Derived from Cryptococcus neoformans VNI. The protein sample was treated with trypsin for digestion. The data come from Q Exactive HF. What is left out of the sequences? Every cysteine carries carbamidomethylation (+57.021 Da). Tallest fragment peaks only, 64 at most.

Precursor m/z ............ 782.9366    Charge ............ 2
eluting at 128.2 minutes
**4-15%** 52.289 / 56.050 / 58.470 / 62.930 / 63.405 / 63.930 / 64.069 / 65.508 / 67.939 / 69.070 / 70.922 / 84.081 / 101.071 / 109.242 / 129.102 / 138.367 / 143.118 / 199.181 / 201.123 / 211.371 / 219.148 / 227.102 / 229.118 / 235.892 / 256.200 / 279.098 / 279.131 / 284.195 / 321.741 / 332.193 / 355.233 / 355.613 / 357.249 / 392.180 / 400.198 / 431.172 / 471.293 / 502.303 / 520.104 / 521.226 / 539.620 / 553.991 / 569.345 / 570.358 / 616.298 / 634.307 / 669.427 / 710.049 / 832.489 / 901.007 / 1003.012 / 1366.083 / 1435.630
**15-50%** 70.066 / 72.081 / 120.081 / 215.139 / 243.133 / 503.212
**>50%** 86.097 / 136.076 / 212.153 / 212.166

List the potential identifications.
* ELYDIVYVVNPLK - 99%

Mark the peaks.
86.097 = imm(L/I) | 136.076 = imm(Y) | 72.081 = imm(V) | 70.066 = imm(P) | 243.133 = b2 | 215.139 = a2 | 503.212 = b4-H2O | 357.249 = y3 | 129.102 = y1-H2O | 521.226 = b4 | 634.307 = b5 | 471.293 = y4 | 616.298 = b5-H2O | 201.123 = internal DI-CO | 279.098 = internal YD | 669.427 = y6 | 832.489 = y7 | 392.180 = internal LYD | 229.118 = internal DI | 570.358 = y5 | 84.081 = imm(K-NH3)

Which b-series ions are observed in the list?
b2, b4 and b5.

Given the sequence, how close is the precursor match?
Referenced to the computed m/z of 782.9347, the error is +2.4 ppm.

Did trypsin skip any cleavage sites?
No missed sites.

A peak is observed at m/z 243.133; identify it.
m/z 243.133 = b2; the first 2 residues (EL), charge 1+.